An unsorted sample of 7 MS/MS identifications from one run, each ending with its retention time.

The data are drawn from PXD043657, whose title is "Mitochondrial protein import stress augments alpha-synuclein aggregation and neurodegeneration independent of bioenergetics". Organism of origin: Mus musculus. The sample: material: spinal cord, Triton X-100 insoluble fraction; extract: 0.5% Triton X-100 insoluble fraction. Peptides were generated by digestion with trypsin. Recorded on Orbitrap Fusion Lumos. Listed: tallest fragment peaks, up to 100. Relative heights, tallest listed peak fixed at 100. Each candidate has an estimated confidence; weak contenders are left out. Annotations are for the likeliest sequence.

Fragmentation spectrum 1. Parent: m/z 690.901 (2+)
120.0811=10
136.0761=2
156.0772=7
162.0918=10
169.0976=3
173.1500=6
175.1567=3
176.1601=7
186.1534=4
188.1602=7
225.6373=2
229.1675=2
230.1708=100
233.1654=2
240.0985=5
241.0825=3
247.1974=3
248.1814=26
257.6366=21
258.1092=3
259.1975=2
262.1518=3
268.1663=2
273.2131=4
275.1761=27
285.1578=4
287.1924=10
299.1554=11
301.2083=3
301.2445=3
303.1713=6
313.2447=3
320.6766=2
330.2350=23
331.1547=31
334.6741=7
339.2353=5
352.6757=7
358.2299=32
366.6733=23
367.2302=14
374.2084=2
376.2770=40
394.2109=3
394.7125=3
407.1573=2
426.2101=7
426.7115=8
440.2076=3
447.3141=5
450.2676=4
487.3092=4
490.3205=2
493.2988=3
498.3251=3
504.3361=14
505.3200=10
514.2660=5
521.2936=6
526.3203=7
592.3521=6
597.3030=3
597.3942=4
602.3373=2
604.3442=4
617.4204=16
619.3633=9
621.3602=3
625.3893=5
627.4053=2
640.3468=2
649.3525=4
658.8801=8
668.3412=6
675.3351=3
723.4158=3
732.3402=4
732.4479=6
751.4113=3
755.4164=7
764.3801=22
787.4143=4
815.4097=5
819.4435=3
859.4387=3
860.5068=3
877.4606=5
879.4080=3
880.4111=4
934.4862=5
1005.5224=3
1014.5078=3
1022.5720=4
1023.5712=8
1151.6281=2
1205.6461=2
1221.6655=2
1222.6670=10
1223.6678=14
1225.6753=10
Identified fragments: {"376.28": "y1 +K[TMT6plex]", "447.31": "y2 +A", "504.34": "y3 +G", "617.42": "y4 +L", "732.45": "y5 +D", "860.51": "y6 +Q", "1023.57": "y7 +Y", "358.23": "b1 +[TMT6plex]-Q", "521.29": "b2 +Y", "649.35": "b3 +Q", "764.38": "b4 +D", "877.46": "b5 +L", "934.49": "b6 +G", "1005.52": "b7 +A", "487.31": "y3-NH3", "330.24": "a1", "493.30": "a2", "621.36": "a3", "407.16": "internal-YQD", "136.08": "immonium Y", "230.17": "whole tag"}
Ranking:
1. [TMT6plex]-QYQDLGAK[TMT6plex] (prob. 99%)
Likely co-fragmented peptide: [TMT6plex]-HM[Oxidation]M[Oxidation]AFIEQEANEK[TMT6plex]/3 at m/z 690.01, with y2 505.32, b2 514.27, y3 619.36, b4 732.34, y5 819.44, b5 879.41
tR = 59.3 min

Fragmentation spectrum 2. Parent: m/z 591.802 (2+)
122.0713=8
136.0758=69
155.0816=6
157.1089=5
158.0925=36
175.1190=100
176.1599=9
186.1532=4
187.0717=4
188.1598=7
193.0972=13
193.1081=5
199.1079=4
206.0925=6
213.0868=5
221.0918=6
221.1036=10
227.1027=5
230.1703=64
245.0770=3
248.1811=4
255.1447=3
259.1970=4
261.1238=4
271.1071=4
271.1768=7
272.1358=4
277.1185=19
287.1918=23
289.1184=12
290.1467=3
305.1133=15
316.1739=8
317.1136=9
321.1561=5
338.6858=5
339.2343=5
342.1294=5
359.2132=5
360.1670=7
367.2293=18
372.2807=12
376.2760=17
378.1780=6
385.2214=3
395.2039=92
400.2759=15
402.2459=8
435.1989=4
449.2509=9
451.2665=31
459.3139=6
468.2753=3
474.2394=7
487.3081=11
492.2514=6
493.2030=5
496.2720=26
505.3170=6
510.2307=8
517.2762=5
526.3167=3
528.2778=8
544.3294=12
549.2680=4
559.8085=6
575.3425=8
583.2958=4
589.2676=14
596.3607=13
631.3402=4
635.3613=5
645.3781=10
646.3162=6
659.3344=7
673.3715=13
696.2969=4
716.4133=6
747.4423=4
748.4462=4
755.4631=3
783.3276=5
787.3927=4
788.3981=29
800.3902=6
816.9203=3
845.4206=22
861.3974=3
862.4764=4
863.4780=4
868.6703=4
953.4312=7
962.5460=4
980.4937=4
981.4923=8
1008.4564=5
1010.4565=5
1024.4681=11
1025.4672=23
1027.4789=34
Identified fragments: {"175.12": "y1 +R", "395.20": "y3 +GY", "510.23": "y4 +D", "696.30": "y6 +GE", "783.33": "y7 +S", "287.19": "b1 +[TMT6plex]-G", "400.28": "b2 +I", "487.31": "b3 +S", "544.33": "b4 +G", "673.37": "b5 +E", "788.40": "b6 +D", "845.42": "b7 +G", "157.11": "y1-H2O", "158.09": "y1-NH3", "321.16": "y2-NH3", "378.18": "y3-NH3", "493.20": "y4-NH3", "526.32": "b4-H2O", "259.20": "a1", "372.28": "a2", "459.31": "a3", "645.38": "a5", "187.07": "internal-GE", "193.10": "internal-GY-CO", "221.09": "internal-GY", "245.08": "internal-ED", "136.08": "immonium Y", "230.17": "whole tag"}
Ranking:
1. [TMT6plex]-GISGEDGYR (prob. 99%)
tR = 35.5 min

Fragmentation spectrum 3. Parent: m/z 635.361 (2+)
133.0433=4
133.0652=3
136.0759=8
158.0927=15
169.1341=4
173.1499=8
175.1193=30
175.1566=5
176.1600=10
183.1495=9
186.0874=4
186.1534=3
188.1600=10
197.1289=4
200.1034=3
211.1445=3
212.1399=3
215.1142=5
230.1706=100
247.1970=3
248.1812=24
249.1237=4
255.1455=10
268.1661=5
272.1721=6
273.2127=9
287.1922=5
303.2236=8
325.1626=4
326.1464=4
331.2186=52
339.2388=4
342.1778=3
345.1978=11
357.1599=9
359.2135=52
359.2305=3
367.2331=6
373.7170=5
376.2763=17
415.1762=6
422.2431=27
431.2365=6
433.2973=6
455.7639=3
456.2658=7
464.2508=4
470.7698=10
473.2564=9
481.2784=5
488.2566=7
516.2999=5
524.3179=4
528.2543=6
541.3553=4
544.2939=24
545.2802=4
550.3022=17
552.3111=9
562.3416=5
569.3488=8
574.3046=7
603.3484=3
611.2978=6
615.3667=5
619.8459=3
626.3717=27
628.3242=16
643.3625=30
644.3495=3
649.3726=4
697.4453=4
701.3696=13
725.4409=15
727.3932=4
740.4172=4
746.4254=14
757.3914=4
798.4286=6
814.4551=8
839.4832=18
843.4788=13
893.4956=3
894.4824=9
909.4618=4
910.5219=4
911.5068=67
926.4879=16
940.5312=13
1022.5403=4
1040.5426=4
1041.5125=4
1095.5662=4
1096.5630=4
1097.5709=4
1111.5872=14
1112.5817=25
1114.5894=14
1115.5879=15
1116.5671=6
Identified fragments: {"175.12": "y1 +R", "431.24": "y4 +AQG", "545.28": "y5 +N", "644.35": "y6 +V", "701.37": "y7 +G", "814.46": "y8 +L", "911.51": "y9 +P", "359.21": "b1 +[TMT6plex]-E", "456.27": "b2 +P", "569.35": "b3 +L", "626.37": "b4 +G", "725.44": "b5 +V", "839.48": "b6 +N", "910.52": "b7 +A", "158.09": "y1-NH3", "215.11": "y2-NH3", "528.25": "y5-NH3", "894.48": "y9-NH3", "893.50": "b7-NH3", "331.22": "a1", "541.36": "a3", "697.45": "a5", "268.17": "internal-PLG", "342.18": "internal-GVNA", "367.23": "internal-PLGV", "481.28": "internal-PLGVN", "552.31": "internal-PLGVNA", "230.17": "whole tag"}
Ranking:
1. [TMT6plex]-EPLGVNAQGR (prob. 99%)
Likely co-fragmented peptide: [TMT6plex]-DQAVPVC[Carbamidomethyl]PR/2 at m/z 635.84, with y2 272.17, b2 473.26, b3 544.29, y5 628.32, b4 643.36, y6 727.39, b5 740.42, y7 798.43, y8 926.49, b8 1096.56
tR = 43.4 min

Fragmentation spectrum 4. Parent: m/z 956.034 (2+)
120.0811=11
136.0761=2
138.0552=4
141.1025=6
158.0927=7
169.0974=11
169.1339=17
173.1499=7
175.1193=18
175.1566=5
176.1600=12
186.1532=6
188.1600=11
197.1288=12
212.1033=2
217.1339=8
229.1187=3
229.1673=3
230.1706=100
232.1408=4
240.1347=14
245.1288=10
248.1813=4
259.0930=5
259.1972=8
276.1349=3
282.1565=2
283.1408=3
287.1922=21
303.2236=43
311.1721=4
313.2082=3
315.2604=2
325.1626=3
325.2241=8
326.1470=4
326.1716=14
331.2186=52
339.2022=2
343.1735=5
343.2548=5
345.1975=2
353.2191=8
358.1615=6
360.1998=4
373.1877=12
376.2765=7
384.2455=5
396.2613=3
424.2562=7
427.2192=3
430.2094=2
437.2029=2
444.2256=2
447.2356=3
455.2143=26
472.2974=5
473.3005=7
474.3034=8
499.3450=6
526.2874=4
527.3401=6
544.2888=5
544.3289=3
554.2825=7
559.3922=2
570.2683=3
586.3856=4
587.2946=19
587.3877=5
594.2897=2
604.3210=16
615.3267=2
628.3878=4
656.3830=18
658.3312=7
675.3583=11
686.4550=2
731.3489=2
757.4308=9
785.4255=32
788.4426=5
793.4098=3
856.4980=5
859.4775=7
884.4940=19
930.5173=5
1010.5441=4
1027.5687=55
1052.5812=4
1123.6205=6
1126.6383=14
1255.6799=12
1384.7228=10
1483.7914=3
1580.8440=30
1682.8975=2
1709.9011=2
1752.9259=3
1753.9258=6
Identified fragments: {"175.12": "y1 +R", "232.14": "y2 +G", "360.20": "y3 +Q", "604.32": "y5 +PF", "675.36": "y6 +A", "788.44": "y7 +I", "859.48": "y8 +A", "930.52": "y9 +A", "1027.57": "y10 +P", "1126.64": "y11 +V", "1255.68": "y12 +E", "1384.72": "y13 +E", "1483.79": "y14 +V", "1580.84": "y15 +P", "331.22": "b1 +[TMT6plex]-T", "527.34": "b3 +PV", "656.38": "b4 +E", "785.43": "b5 +E", "884.49": "b6 +V", "1052.58": "b8 +PA", "1123.62": "b9 +A", "158.09": "y1-NH3", "343.17": "y3-NH3", "587.29": "y5-NH3", "658.33": "y6-NH3", "1010.54": "y10-NH3", "303.22": "a1", "499.35": "a3", "628.39": "a4", "757.43": "a5", "856.50": "a6", "141.10": "internal-PA-CO", "169.10": "internal-PA", "169.13": "internal-PV-CO", "197.13": "internal-PV", "217.13": "internal-PF-CO", "229.12": "internal-VE", "240.13": "internal-PAA", "245.13": "internal-PF", "259.09": "internal-EE", "276.13": "internal-FQ", "326.17": "internal-PVE", "339.20": "internal-VPAA", "353.22": "internal-PAAI", "358.16": "internal-VEE", "373.19": "internal-PFQ", "424.26": "internal-PAAIA", "430.21": "internal-PFQG", "444.23": "internal-APFQ", "455.21": "internal-PVEE", "554.28": "internal-PVEEV", "120.08": "immonium F", "230.17": "whole tag"}
Ranking:
1. [TMT6plex]-TPVEEVPAAIAPFQGR (prob. 99%)
tR = 99.1 min

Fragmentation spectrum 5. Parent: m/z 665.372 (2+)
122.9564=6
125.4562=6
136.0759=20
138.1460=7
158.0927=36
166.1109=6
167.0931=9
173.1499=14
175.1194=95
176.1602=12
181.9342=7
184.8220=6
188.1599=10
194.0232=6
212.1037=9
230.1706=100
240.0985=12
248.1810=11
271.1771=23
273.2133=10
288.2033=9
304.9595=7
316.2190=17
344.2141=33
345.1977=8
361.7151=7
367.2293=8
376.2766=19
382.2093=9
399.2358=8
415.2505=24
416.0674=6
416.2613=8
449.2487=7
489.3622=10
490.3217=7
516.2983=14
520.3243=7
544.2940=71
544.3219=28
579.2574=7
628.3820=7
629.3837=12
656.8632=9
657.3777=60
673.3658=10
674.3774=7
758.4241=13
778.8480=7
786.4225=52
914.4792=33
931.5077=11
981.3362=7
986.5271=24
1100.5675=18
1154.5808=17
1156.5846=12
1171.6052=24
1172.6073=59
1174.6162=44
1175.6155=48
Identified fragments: {"175.12": "y1 +R", "288.20": "y2 +L", "416.26": "y3 +Q", "544.32": "y4 +Q", "673.37": "y5 +E", "986.53": "y8 +AEL", "344.21": "b1 +[TMT6plex]-N", "415.25": "b2 +A", "544.29": "b3 +E", "657.38": "b4 +L", "786.42": "b5 +E", "914.48": "b6 +Q", "158.09": "y1-NH3", "271.18": "y2-NH3", "399.24": "y3-NH3", "449.25": "y7-H2O++", "316.22": "a1", "516.30": "a3", "629.38": "a4", "758.42": "a5", "656.86": "precursor-NH3++", "230.17": "whole tag"}
Ranking:
1. [TMT6plex]-NAELEQQLR (prob. 99%)
tR = 58.2 min

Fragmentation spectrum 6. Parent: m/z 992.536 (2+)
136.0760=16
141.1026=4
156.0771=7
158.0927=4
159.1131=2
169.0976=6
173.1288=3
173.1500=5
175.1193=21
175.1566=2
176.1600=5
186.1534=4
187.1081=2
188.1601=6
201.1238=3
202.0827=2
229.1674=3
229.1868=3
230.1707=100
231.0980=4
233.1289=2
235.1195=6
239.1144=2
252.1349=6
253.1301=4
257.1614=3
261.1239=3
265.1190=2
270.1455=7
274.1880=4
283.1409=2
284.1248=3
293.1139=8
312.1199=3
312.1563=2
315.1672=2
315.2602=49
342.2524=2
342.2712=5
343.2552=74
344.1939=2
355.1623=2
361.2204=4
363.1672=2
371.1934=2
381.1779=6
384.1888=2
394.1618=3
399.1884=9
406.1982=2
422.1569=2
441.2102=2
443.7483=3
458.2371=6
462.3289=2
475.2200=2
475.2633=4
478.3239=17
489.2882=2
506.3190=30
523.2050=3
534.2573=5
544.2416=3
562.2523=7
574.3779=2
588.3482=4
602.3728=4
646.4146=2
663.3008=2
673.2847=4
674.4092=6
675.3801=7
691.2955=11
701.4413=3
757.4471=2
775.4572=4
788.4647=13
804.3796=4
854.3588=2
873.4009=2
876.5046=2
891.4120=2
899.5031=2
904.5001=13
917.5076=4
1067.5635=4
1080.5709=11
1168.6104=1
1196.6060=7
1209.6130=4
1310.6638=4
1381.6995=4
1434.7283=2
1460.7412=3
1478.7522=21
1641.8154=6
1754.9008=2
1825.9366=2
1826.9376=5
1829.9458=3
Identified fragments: {"175.12": "y1 +R", "274.19": "y2 +V", "361.22": "y3 +S", "475.26": "y4 +N", "588.35": "y5 +L", "675.38": "y6 +S", "788.46": "y7 +I", "917.51": "y8 +E", "1080.57": "y9 +Y", "1209.61": "y10 +E", "1310.66": "y11 +T", "1381.70": "y12 +A", "1478.75": "y13 +P", "1641.82": "y14 +Y", "343.26": "b1 +[TMT6plex]-L", "506.32": "b2 +Y", "674.41": "b4 +PA", "775.46": "b5 +T", "904.50": "b6 +E", "1067.56": "b7 +Y", "1196.61": "b8 +E", "158.09": "y1-NH3", "257.16": "y2-NH3", "344.19": "y3-NH3", "458.24": "y4-NH3", "899.50": "y8-H2O", "1460.74": "y13-H2O", "757.45": "b5-H2O", "315.26": "a1", "478.32": "a2", "646.41": "a4", "876.50": "a6", "1168.61": "a8", "141.10": "internal-PA-CO", "159.11": "internal-SV-CO", "169.10": "internal-PA", "173.13": "internal-IS-CO", "187.11": "internal-SV", "201.12": "internal-IS", "202.08": "internal-NS", "231.10": "internal-TE", "233.13": "internal-YP-CO", "252.13": "internal-PAT-H2O", "261.12": "internal-YP", "265.12": "internal-EY-CO", "270.15": "internal-PAT", "293.11": "internal-EY", "315.17": "internal-SLN", "394.16": "internal-TEY", "399.19": "internal-PATE", "406.20": "internal-YEI", "422.16": "internal-EYE", "523.21": "internal-TEYE", "562.25": "internal-PATEY", "691.30": "internal-PATEYE", "136.08": "immonium Y", "230.17": "whole tag"}
Ranking:
1. [TMT6plex]-LYPATEYEISLNSVR (prob. 99%)
tR = 103.8 min

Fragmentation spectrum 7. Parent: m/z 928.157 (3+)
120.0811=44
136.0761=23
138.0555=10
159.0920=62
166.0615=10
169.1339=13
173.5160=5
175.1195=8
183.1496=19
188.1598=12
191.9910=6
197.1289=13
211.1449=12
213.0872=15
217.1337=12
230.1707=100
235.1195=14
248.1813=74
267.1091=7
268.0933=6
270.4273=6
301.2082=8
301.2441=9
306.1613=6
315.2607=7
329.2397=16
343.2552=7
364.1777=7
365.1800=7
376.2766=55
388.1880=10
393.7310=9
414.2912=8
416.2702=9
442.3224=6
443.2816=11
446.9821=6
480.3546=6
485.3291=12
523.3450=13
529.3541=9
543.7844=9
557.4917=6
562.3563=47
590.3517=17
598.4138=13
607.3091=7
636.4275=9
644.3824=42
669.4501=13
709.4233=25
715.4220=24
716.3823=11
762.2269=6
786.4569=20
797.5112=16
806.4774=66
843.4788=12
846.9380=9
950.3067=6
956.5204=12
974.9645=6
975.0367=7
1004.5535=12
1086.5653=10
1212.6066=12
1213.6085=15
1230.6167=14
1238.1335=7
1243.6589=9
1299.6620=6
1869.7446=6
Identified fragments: {"376.28": "y1 +K[TMT6plex]", "562.36": "y2 +W", "709.42": "y3 +F", "806.48": "y4 +P", "329.24": "b1 +[TMT6plex]-V", "416.27": "b2 +S", "529.35": "b3 +L", "644.38": "b4 +D", "715.42": "b5 +A", "786.46": "b6 +A", "843.48": "b7 +G", "1086.57": "b9 +NE", "1230.62": "b11 +GS", "1212.61": "b11-H2O", "301.24": "a1", "235.12": "internal-HP", "120.08": "immonium F", "136.08": "immonium Y", "159.09": "immonium W", "230.17": "whole tag", "1213.61": "b11-H2O iso1"}
Ranking:
1. [TMT6plex]-VSLDAAGNEGSWFYIHPFWK[TMT6plex] (prob. 99%)
tR = 126.7 min